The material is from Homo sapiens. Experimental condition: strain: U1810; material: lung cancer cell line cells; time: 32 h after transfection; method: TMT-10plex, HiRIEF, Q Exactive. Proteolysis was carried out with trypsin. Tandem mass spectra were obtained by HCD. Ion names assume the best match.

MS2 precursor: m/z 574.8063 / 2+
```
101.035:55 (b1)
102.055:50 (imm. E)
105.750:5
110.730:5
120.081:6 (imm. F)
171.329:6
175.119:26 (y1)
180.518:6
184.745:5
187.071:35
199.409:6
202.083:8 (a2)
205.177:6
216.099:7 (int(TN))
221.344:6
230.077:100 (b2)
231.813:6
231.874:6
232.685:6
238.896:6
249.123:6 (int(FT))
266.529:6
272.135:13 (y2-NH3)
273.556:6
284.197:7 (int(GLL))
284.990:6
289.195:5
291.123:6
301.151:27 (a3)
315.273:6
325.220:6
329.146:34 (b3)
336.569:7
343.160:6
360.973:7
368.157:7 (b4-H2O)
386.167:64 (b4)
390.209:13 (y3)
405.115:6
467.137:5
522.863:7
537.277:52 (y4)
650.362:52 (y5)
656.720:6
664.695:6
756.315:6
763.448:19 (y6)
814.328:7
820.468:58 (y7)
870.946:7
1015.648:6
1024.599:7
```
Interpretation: (carb)-GEVGLLFTNR (confidence 99%)
PTMs: carbamylation on the N-terminus
Molecular formula: C50H81N15O16
Calculated mass: 1147.5986 Da
Intensity explained: 73%
Species: Homo sapiens